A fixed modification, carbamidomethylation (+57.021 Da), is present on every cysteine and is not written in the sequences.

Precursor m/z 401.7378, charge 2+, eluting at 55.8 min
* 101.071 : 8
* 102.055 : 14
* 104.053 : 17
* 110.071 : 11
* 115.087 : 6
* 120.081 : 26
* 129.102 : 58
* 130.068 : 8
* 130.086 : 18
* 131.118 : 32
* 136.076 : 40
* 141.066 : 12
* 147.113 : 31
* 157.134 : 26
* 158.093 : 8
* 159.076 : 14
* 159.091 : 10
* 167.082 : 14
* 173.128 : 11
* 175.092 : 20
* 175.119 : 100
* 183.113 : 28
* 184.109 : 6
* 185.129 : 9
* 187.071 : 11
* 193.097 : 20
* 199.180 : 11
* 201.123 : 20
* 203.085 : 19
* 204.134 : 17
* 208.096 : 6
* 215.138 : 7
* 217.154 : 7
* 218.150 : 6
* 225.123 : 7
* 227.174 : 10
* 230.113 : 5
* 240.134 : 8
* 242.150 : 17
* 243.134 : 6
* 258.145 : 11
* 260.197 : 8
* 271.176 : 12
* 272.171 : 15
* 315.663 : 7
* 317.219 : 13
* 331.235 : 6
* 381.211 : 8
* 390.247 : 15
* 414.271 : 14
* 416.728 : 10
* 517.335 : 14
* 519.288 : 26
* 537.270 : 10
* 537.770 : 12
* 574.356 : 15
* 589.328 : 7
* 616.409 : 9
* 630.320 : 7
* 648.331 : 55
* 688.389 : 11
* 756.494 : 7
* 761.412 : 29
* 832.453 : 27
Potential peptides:
  GEVSVALK (prob. 0.90)
Modified residues: none; Elemental formula: C35H63N9O12; Calculated mass: 801.4596 Da; Precursor mass error: +1.8 ppm; Share of listed intensity explained: 18%; Bond coverage: 5 of 7; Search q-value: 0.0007
Explained peaks: 147.113: y1, 260.197: y2, 331.235: y3, 517.335: y5, 616.409: y6, 187.071: b2, 129.102: y1-H2O, 130.086: y1-NH3, 159.076: a2, 258.145: a3, 102.055: imm E
Further peaks fit a co-eluting peptide: LQMAIEESKR (3+), giving 175.119: y1, 242.150: b2, 390.247: y3, 519.288: y4, 648.331: y5, 761.412: y6, 832.453: y7

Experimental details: Species: Homo sapiens. The sample: material: brain tissue; clinical group: idiopathic Parkinson's disease. The peptides come from proteins digested with trypsin. MS/MS on Q Exactive HF, fragmentation by HCD.